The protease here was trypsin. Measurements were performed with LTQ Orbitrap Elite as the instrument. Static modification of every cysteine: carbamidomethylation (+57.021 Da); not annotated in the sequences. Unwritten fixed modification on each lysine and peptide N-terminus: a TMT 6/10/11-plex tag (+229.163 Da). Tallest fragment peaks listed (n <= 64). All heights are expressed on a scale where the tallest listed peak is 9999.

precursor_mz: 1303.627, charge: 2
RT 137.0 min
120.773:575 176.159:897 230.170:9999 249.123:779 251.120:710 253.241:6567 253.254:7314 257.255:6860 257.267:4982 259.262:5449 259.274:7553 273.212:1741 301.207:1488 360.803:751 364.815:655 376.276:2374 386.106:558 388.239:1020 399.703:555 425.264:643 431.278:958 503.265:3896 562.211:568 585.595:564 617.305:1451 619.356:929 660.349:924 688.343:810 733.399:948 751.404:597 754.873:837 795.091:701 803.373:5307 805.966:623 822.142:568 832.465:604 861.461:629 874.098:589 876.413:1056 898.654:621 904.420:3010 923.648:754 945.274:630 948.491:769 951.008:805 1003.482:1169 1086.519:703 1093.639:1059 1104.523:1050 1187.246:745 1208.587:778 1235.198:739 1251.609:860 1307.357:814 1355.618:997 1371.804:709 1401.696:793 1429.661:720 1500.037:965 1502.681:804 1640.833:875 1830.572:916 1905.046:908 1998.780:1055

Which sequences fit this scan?
ASDNADTVTFMFESQNNEK (very strong, 99%)

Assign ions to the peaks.
m/z 230.170: intact tag
m/z 273.212: a1
m/z 301.207: b1
m/z 376.276: y1
m/z 388.239: b2
m/z 503.265: b3
m/z 617.305: b4
m/z 619.356: y3
m/z 660.349: a5
m/z 688.343: b5
m/z 733.399: y4
m/z 803.373: b6
m/z 861.461: y5
m/z 904.420: b7
m/z 948.491: y6
m/z 1003.482: b8
m/z 1086.519: b9-H2O
m/z 1104.523: b9
m/z 1251.609: b10

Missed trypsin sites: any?
Zero.

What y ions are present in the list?
y1, y3, y4, y5 and y6.

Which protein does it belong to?
DNA sliding clamp PCNA (MGAL_10B035021, A0A8B6DWP9), residues 92 to 110.

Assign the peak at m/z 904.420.
The peak at m/z 904.420 belongs to b7, i.e. the first 7 residues (ASDNADT), charge 1+.